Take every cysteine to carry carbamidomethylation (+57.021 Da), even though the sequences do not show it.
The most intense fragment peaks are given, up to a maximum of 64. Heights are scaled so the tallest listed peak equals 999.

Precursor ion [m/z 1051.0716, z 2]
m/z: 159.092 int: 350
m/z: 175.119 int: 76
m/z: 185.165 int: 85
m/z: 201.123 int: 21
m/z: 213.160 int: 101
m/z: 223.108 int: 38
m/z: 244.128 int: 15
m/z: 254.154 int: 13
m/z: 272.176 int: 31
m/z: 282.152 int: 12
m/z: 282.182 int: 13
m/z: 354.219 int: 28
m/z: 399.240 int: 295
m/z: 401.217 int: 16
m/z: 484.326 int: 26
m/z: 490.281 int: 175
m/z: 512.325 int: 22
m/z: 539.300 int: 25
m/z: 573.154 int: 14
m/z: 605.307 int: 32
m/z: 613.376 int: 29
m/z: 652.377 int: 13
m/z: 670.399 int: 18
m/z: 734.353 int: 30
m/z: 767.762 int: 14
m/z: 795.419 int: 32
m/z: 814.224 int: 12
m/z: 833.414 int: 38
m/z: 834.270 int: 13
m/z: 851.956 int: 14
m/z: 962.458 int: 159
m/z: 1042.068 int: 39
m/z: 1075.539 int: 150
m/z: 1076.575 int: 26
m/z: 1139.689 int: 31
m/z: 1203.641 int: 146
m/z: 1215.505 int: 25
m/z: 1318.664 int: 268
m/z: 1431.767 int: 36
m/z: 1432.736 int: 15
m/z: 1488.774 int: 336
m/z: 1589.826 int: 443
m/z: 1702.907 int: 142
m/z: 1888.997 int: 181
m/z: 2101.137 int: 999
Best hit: IVWLTGIDKIEVEDAIMR
Conf.: secure
Elemental formula: C95H157N23O28S
Calculated mass: 2100.1289 Da
Precursor error: -0.1 ppm
Explained intensity: 93%
Cleavages seen: 14 of 17
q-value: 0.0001
Source protein: TPR repeat protein (NVIE_008090, A0A060HN84)
Position in protein: 209-226
Organism: Nitrososphaera viennensis
Residues whose order the peaks leave open: I1-V2, A15-M17
Fragment matches:
m/z: 159.092 int: 350 annotation: imm. W
m/z: 175.119 int: 76 annotation: y1
m/z: 185.165 int: 85 annotation: a2
m/z: 201.123 int: 21 annotation: n/a
m/z: 213.160 int: 101 annotation: b2
m/z: 223.108 int: 38 annotation: n/a
m/z: 244.128 int: 15 annotation: internal DK
m/z: 254.154 int: 13 annotation: n/a
m/z: 272.176 int: 31 annotation: n/a
m/z: 282.152 int: 12 annotation: n/a
m/z: 282.182 int: 13 annotation: n/a
m/z: 354.219 int: 28 annotation: n/a
m/z: 399.240 int: 295 annotation: b3
m/z: 401.217 int: 16 annotation: internal WLT
m/z: 484.326 int: 26 annotation: a4
m/z: 490.281 int: 175 annotation: y4
m/z: 512.325 int: 22 annotation: b4
m/z: 539.300 int: 25 annotation: n/a
m/z: 573.154 int: 14 annotation: n/a
m/z: 605.307 int: 32 annotation: y5
m/z: 613.376 int: 29 annotation: b5
m/z: 652.377 int: 13 annotation: b6-H2O
m/z: 670.399 int: 18 annotation: b6
m/z: 734.353 int: 30 annotation: y6
m/z: 767.762 int: 14 annotation: n/a
m/z: 795.419 int: 32 annotation: y14(2+)
m/z: 814.224 int: 12 annotation: n/a
m/z: 833.414 int: 38 annotation: y7
m/z: 834.270 int: 13 annotation: n/a
m/z: 851.956 int: 14 annotation: y15(2+)
m/z: 962.458 int: 159 annotation: y8
m/z: 1042.068 int: 39 annotation: prec-H2O(2+)
m/z: 1075.539 int: 150 annotation: y9
m/z: 1076.575 int: 26 annotation: n/a
m/z: 1139.689 int: 31 annotation: b10
m/z: 1203.641 int: 146 annotation: y10
m/z: 1215.505 int: 25 annotation: n/a
m/z: 1318.664 int: 268 annotation: y11
m/z: 1431.767 int: 36 annotation: y12
m/z: 1432.736 int: 15 annotation: n/a
m/z: 1488.774 int: 336 annotation: y13
m/z: 1589.826 int: 443 annotation: y14
m/z: 1702.907 int: 142 annotation: y15
m/z: 1888.997 int: 181 annotation: y16
m/z: 2101.137 int: 999 annotation: prec

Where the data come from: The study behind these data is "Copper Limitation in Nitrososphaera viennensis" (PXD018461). Origin (species): Nitrososphaera viennensis EN76. Sample details: strain: EN76; material: cells; treatment: copper limitation (TETA chelator); time: 13 days; extract: TRIzol protein extract. enzyme=trypsin. Analysis was carried out on Q Exactive Plus. Fragment peaks have been charge-reduced to 1+ wherever their charge could be determined.